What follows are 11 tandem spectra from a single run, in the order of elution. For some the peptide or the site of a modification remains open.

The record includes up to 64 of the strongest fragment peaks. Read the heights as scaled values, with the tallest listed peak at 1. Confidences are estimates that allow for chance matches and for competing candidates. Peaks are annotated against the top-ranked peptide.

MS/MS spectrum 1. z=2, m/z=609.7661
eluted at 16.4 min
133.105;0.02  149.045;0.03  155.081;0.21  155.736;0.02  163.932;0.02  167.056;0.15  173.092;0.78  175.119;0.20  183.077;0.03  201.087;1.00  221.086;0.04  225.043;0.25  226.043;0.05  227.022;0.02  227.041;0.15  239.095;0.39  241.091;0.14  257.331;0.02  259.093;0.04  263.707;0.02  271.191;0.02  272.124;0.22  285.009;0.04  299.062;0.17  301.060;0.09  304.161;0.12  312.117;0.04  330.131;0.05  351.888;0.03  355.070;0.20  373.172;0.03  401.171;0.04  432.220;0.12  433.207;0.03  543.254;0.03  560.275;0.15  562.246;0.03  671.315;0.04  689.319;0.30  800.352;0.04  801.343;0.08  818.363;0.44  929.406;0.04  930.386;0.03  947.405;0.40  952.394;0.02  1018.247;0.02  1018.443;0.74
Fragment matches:
y1+ 175.12
y2+ 304.16
y3+ 432.22
y4+ 560.28
y5+ 689.32
y6+ 818.36
y7+ 947.41
y8+ 1018.44
b2+ 201.09
b3+ 272.12
b4+ 401.17
y4-NH3+ 543.25
y5-H2O+ 671.32
y6-H2O+ 800.35
y6-NH3+ 801.34
y7-NH3+ 930.39
b2-H2O+ 183.08
a2+ 173.09
a4+ 373.17
internal-EQ[Deamidated] 259.09
internal-EAE-H2O 312.12
internal-EAE 330.13
Possible identities:
1) AEAEQ[Deamidated]Q[Deamidated]QQER - 98%
Elemental formula: C47H75N15O23
Intensity explained: 69%
Precursor neutral mass: 1217.518 Da

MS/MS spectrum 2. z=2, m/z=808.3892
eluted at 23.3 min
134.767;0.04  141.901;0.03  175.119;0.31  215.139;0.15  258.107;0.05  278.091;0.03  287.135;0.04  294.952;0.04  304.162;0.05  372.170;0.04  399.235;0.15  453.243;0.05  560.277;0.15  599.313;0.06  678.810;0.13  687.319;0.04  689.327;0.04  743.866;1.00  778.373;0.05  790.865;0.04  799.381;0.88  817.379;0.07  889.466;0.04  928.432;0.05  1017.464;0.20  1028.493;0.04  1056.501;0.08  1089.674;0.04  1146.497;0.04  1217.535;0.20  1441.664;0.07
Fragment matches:
y1+ 175.12
y2+ 304.16
y4+ 560.28
y5+ 689.33
y6+ 817.38
y8+ 1017.46
y9+ 1146.50
y10+ 1217.54
y11++ 687.32
y12++ 743.87
b3+ 399.24
b5+ 599.31
b7+ 799.38
b9+ 1056.50
b12+ 1441.66
y2-NH3+ 287.14
y11-NH3++ 678.81
b4-NH3+ 453.24
a2+ 215.14
internal-EQ 258.11
Possible identities:
1) EIRAEAEQQ[Deamidated]QQER - 65%
2) EIRAEAEQ[Deamidated]QQQER - 35%
The doubt is over which residue is modified.
Precursor neutral mass: 1614.764 Da

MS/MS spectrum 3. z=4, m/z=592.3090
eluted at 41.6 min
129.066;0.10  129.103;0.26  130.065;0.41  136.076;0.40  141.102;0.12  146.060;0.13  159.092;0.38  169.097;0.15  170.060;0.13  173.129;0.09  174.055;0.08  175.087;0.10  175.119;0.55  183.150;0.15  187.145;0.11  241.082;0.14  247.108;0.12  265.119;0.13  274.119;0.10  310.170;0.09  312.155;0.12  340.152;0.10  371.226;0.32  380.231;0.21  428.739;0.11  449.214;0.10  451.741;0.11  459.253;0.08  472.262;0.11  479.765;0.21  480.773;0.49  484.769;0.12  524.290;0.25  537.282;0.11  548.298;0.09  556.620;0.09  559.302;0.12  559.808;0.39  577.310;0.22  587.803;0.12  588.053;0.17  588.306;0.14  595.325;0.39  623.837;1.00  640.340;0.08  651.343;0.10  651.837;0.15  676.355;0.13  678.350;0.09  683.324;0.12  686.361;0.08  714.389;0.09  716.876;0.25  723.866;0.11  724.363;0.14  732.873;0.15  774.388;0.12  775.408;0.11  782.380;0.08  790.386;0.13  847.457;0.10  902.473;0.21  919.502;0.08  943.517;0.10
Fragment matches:
y1+ 175.12
y8++ 480.77
y9++ 524.29
y10++ 559.81
y11++ 595.33
y12++ 623.84
y13++ 732.87
y14++ 790.39
b3+ 449.21
b4+ 577.31
b7+ 902.47
b7++ 451.74
y4-NH3+ 548.30
y5-NH3+ 676.36
y8-NH3+ 943.52
y8-NH3++ 472.26
y13-H2O++ 723.87
y13-NH3++ 724.36
b4-H2O+ 559.30
a2+ 265.12
precursor-H2O++++ 587.80
precursor-NH3++++ 588.05
internal-GA 129.07
internal-PA-CO 141.10
internal-PA 169.10
immonium Y 136.08
immonium W 159.09
precursor-NH3++++ iso1 588.31
Possible identities:
1) EYRKPIDW[Dioxidation]GAASPAVQSFRR - 90%
Elemental formula: C105H160N32O31
Intensity explained: 57%
Precursor neutral mass: 2365.207 Da

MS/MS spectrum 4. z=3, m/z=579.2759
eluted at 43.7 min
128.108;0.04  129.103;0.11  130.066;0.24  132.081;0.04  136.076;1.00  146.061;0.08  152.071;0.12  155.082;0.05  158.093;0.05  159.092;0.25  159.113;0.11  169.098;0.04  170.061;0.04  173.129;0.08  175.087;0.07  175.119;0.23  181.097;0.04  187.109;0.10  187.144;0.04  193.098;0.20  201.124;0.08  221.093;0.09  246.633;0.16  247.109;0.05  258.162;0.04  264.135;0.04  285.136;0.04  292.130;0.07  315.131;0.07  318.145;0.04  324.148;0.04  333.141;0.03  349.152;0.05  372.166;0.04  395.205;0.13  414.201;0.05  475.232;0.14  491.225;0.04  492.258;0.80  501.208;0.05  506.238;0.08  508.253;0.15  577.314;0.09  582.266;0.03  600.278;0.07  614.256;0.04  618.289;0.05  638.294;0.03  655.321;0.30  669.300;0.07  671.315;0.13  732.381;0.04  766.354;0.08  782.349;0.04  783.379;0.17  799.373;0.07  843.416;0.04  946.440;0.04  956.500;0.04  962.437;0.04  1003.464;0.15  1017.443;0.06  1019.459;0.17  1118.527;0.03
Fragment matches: -
Possible identities: none found
Precursor neutral mass: 1734.806 Da

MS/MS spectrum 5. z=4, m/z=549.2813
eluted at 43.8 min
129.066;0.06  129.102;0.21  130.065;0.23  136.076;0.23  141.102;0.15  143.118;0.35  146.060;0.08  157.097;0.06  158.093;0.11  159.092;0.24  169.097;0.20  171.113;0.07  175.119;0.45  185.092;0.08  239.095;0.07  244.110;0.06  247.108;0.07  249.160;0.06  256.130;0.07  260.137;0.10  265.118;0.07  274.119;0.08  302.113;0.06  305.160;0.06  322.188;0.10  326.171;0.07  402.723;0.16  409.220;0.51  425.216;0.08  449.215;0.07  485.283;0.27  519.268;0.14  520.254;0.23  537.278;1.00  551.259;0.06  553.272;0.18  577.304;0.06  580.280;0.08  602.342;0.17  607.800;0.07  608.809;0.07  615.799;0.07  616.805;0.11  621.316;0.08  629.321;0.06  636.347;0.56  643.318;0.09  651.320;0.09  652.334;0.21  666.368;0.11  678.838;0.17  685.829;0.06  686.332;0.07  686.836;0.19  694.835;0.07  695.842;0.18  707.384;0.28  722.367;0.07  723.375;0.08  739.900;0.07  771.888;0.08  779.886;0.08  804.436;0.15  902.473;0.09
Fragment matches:
y1+ 175.12
y2+ 322.19
y3+ 409.22
y4+ 537.28
y5+ 636.35
y6+ 707.38
y7+ 804.44
y7++ 402.72
b3+ 449.22
b4+ 577.30
b7+ 902.47
b10++ 616.81
b12++ 695.84
b14++ 779.89
y1-NH3+ 158.09
y2-NH3+ 305.16
y4-H2O+ 519.27
y4-H2O++ 260.14
b10-H2O++ 607.80
b11-H2O++ 643.32
b12-H2O++ 686.84
a2+ 265.12
internal-GA 129.07
internal-PA-CO 141.10
internal-AV-CO 143.12
internal-SP-CO 157.10
internal-PA 169.10
internal-AV 171.11
internal-SP 185.09
internal-ASP 256.13
internal-PID 326.17
immonium Y 136.08
immonium W 159.09
Possible identities:
1) EYRKPIDW[Oxidation]GAASPAVQSFR - 65%
2) EYRKP[Oxidation]IDWGAASPAVQSFR - 5%
The doubt is over which residue is modified.
Precursor neutral mass: 2193.096 Da

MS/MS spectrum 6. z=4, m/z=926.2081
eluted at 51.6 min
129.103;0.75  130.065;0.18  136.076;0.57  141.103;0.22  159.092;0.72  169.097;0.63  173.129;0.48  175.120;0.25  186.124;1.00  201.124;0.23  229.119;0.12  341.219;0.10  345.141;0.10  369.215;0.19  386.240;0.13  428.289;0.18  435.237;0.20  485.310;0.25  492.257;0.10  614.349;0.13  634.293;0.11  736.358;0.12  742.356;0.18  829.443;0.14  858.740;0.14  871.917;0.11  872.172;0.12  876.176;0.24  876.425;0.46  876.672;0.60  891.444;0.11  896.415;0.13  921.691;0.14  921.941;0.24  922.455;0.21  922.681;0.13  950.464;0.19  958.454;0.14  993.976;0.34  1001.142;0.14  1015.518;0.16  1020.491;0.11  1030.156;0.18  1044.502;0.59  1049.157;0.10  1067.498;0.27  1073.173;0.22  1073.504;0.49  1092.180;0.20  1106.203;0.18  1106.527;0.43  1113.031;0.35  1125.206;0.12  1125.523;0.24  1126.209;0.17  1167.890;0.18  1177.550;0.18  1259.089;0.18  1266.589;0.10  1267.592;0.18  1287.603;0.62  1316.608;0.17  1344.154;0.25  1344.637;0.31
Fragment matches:
y1+ 175.12
y3+ 435.24
y15++ 950.46
y16++ 993.98
y17++ 1044.50
y18++ 1113.03
y18+++ 742.36
y19++ 1177.55
y20++ 1259.09
y21++ 1287.60
y21+++ 858.74
y22++ 1344.15
y22+++ 896.42
y23+++ 958.45
y25+++ 1001.14
y26+++ 1030.16
y27+++ 1073.17
y28+++ 1106.20
y29+++ 1167.89
y29++++ 876.18
b2+ 201.12
b3+ 386.24
b4+ 485.31
b5+ 614.35
b8+ 829.44
b9+ 1015.52
b3-NH3+ 369.22
a2+ 173.13
precursor-H2O++++ 921.69
precursor-NH3++++ 921.94
internal-VE 229.12
internal-ESGA 345.14
immonium Y 136.08
immonium W 159.09
y29++++ iso1 876.43
y29++++ iso2 876.67
y27+++ iso1 1073.50
Possible identities:
1) SLK[Carbamidomethyl]VESGAWIGYEHTSFC[Carbamidomethyl]GQQFILERGEYPR - 70%
Precursor neutral mass: 3700.803 Da

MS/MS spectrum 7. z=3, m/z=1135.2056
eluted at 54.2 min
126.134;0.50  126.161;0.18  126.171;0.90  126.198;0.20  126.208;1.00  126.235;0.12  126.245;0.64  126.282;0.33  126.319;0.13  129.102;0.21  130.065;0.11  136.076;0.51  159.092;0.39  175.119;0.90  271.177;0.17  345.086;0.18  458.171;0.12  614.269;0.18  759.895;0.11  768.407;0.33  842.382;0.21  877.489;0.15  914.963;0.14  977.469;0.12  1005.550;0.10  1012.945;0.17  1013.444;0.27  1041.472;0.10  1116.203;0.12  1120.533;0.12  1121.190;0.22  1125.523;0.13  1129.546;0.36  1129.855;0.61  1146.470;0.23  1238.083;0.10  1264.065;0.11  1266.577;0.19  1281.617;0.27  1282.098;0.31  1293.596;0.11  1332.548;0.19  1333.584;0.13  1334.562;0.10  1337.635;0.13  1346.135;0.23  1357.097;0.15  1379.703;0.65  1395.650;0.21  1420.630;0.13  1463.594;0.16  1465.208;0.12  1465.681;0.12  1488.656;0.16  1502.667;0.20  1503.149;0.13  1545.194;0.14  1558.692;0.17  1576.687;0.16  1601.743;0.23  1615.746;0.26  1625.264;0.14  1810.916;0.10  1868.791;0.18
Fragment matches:
y1+ 175.12
y7+ 877.49
y8+ 1005.55
y11+ 1379.70
y12++ 768.41
y17++ 1129.55
y19++ 1238.08
y20++ 1281.62
y21++ 1346.14
y22++ 1395.65
b3+ 345.09
b4+ 458.17
b5+ 614.27
b7+ 842.38
b10+ 1146.47
b11+ 1332.55
b12+ 1463.59
b13+ 1576.69
b15+ 1868.79
b16++ 1012.95
b20++ 1264.07
b23++ 1420.63
b25++ 1558.69
y2-NH3+ 271.18
y12-NH3++ 759.90
y14-NH3+ 1810.92
y21-NH3++ 1337.64
y23-NH3++ 1465.21
immonium Y 136.08
immonium W 159.09
b16++ iso1 1013.44
Possible identities:
1) C[Carbamidomethyl]N[Ammonia-loss]SIRVESGC[Carbamidomethyl]WMLYERPNYQGQQYLLR - 70%
Precursor neutral mass: 3402.595 Da

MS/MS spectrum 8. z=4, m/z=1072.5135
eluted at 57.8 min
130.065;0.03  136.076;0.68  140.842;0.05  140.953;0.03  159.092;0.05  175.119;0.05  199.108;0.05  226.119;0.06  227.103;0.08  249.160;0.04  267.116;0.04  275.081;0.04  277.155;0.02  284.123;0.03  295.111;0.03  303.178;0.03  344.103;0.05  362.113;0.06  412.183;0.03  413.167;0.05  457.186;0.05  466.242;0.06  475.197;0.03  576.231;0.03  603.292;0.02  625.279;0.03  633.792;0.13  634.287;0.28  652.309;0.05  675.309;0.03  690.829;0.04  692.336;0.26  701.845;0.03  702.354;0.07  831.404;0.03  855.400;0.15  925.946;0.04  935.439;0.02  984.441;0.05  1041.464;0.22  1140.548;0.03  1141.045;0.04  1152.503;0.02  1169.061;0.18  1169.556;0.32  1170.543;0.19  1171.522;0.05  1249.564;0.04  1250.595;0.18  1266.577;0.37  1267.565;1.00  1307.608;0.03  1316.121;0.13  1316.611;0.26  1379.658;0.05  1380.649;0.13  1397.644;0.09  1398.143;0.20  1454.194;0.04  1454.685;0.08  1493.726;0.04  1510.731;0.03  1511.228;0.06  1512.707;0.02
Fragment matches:
y1+ 175.12
y2+ 303.18
y3+ 466.24
y5+ 692.34
y6+ 855.40
y7+ 984.44
y8+ 1041.46
y10+ 1266.58
y10++ 633.79
y11+ 1379.66
b2+ 275.08
b3+ 362.11
b4+ 475.20
b5+ 603.29
b7+ 831.40
b12++ 652.31
b13++ 701.85
b16++ 925.95
b20++ 1140.55
b21++ 1169.06
b22++ 1250.60
b23++ 1316.12
b24++ 1397.64
b25++ 1454.19
b26++ 1510.73
y5-NH3+ 675.31
y9-NH3+ 1152.50
y10-NH3++ 625.28
b3-H2O+ 344.10
b4-H2O+ 457.19
b23-NH3++ 1307.61
internal-PE-CO 199.11
internal-PQ 226.12
internal-PE 227.10
internal-YI-CO 249.16
internal-YM-CO 267.12
internal-YI 277.16
internal-YM 295.11
internal-PQGE 412.18
immonium Y 136.08
immonium W 159.09
b20++ iso1 1141.05
b21++ iso1 1169.56
b24++ iso1 1398.14
b25++ iso1 1454.69
b26++ iso1 1511.23
Possible identities:
1) C[Carbamidomethyl]NSIKVEGGTWAVYERPNFAGYMYILPQGEYPEYQR at M+1 - 60%
2) C[Carbamidomethyl]NSIKVEGGTWAVYERPNFAGYMYILPQ[Deamidated]GEYPEYQR - 25%
The extra dalton could be deamidation or an isotope peak.
Precursor neutral mass: 4286.025 Da (M+1 peak)

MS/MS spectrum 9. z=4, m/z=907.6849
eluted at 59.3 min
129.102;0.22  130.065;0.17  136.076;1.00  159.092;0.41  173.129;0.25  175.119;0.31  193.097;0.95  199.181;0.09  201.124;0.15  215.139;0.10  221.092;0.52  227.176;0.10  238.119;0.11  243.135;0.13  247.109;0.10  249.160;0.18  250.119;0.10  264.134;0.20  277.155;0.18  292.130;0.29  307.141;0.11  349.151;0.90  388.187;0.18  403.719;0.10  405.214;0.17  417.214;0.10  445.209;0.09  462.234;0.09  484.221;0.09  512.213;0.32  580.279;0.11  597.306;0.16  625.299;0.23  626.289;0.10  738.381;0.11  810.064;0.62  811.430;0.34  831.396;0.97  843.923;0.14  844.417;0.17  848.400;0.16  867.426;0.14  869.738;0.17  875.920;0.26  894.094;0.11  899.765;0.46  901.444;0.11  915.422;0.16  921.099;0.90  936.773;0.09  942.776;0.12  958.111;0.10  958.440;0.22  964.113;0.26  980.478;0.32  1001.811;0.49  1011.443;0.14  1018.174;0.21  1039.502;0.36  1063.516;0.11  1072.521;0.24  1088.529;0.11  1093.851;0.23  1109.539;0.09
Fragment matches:
y1+ 175.12
y6++ 403.72
y14++ 875.92
b2+ 221.09
b3+ 349.15
b4+ 512.21
b5+ 625.30
b6+ 738.38
b7+ 867.43
y14-CH4SO++ 843.92
a2+ 193.10
a4+ 484.22
a5+ 597.31
internal-QYL 405.21
immonium Y 136.08
immonium W 159.09
y14-CH4SO++ iso1 844.42
Possible identities:
1) GYQYLLEPGDFRHWNEWGAFQPQ[Deamidated]M[Oxidation]QSLRR at M+1 - 40%
2) GYQYLLEPGDFRHWN[Deamidated]EWGAFQPQ[Deamidated]M[Oxidation]QSLRR - 20%
3) GYQYLLEPGDFRHWN[Deamidated]EWGAFQPQM[Oxidation]QSLRR at M+1 - 10%
4) GYQYLLEPGDFRHWN[Deamidated]EWGAFQ[Deamidated]PQM[Oxidation]QSLRR - 10%
Precursor neutral mass: 3626.710 Da (M+1 peak)

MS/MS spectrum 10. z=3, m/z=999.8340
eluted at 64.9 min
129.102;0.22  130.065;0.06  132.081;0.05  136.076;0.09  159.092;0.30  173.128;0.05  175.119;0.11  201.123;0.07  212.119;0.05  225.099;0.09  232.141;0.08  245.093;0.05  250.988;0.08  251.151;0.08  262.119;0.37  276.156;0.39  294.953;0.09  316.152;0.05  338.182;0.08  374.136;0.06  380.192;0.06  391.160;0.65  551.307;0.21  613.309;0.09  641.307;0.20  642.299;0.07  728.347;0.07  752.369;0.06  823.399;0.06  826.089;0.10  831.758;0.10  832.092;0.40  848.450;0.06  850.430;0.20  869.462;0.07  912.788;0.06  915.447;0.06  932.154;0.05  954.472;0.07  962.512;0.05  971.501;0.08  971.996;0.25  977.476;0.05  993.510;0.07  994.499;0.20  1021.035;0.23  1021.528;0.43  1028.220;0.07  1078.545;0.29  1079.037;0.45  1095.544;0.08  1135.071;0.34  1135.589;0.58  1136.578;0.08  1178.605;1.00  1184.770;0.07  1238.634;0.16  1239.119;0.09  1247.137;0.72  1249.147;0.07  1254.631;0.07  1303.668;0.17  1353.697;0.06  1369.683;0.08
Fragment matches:
y1+ 175.12
y2+ 232.14
y4+ 551.31
y4++ 276.16
y6+ 752.37
y8+ 994.50
y14++ 850.43
y16++ 971.50
y17++ 1021.04
y18++ 1078.55
y19++ 1135.07
y20++ 1178.61
y21++ 1247.14
y22++ 1303.67
b2+ 262.12
b3+ 391.16
b5+ 641.31
b6+ 728.35
y7-NH3+ 848.45
y8-NH3+ 977.48
y21-NH3++ 1238.63
b2-NH3+ 245.09
b3-NH3+ 374.14
b7-H2O+ 823.40
a5+ 613.31
precursor-H2O+++ 993.51
internal-SL-CO 173.13
internal-SL 201.12
internal-HS 225.10
internal-IH 251.15
internal-SLN[Deamidated] 316.15
internal-IHS 338.18
internal-EIH 380.19
immonium Y 136.08
immonium W 159.09
y16++ iso1 972.00
y17++ iso1 1021.53
y18++ iso1 1079.04
Possible identities:
1) FNEIHSLN[Deamidated]VLEGSWVLYELSNYRGR at M+1 - 90%
Elemental formula: C136H202N36O41
Intensity explained: 74%
Precursor neutral mass: 2996.480 Da (M+1 peak)

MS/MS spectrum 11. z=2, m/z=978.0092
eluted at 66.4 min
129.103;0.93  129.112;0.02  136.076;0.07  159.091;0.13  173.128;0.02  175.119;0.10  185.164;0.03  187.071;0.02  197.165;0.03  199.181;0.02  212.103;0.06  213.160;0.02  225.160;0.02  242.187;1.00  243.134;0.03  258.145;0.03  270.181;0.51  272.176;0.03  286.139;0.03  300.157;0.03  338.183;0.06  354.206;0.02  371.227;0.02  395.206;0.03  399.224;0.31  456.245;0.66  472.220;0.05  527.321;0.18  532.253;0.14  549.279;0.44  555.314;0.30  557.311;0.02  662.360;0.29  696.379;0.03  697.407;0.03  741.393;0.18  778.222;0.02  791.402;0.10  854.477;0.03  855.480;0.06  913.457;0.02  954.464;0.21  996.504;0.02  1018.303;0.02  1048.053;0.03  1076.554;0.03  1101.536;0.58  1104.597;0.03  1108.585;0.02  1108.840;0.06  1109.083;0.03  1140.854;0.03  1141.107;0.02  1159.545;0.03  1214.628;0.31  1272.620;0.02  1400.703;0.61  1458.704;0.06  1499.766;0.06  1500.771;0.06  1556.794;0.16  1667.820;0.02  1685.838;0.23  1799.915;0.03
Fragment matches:
y1+ 175.12
y2+ 338.18
y4+ 549.28
y5+ 662.36
y6+ 791.40
y7+ 954.46
y8+ 1101.54
y9+ 1214.63
y10+ 1400.70
y11+ 1499.77
y12+ 1556.79
y13+ 1685.84
b2+ 270.18
b3+ 399.22
b4+ 456.25
b5+ 555.31
b6+ 741.39
b7+ 854.48
y4-NH3+ 532.25
y13-H2O+ 1667.82
a1+ 129.10
a2+ 242.19
a3+ 371.23
a5+ 527.32
internal-EG 187.07
internal-PN 212.10
internal-LE 243.13
internal-EGV 286.14
internal-LEG 300.16
internal-EGVW 472.22
immonium R 129.11
immonium Y 136.08
immonium W 159.09
y11+ iso1 1500.77
Possible identities:
1) [Carbamidomethyl]-VLEGVWIFYELPNYR - 70%
Precursor neutral mass: 1954.004 Da

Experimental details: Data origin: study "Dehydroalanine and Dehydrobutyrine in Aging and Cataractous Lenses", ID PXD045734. This one is from Homo sapiens. The proteins had been digested by trypsin. Peptides were fragmented with HCD and the spectra were recorded on Q Exactive.